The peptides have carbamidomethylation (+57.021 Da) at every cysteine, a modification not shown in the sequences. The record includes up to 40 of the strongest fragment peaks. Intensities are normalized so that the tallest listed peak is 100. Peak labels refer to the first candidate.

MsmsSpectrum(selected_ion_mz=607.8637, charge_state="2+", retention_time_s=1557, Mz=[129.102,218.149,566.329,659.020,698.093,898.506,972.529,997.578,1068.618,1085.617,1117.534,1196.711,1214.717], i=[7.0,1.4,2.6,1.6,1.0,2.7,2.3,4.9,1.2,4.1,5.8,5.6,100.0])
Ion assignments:
218.149	y2 +AK
898.506	b8
997.578	b9 +V
1068.618	b10 +A
129.102	y1-H2O
1214.717	precursor
Rank 1: AVRNISKEVAK
Probability correct: 90%
Calculated mass: 1213.7143 Da
Mass error: -1.2 ppm
Backbone bonds with an ion: 3 of 10
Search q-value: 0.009
From protein: Mitochondrial inner membrane protease ATP23 homolog (ATP23, Q9Y6H3)
Residues: 192-202
Species: Homo sapiens
Measured neutral mass: 1213.713 Da
Residues the ladder does not order: A1-E8

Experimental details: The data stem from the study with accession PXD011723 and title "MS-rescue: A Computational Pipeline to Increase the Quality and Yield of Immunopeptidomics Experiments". The material is from Homo sapiens. Detergent lysis, W6/32 anti-HLA class I immunoprecipitation, acid elution, reversed-phase prefractionation pooled into two fractions (odd/even), nano-UPLC-MS/MS on Orbitrap Fusion Lumos, unspecific cleavage, label-free. Protease: none. The peptides were measured on Orbitrap Fusion Lumos.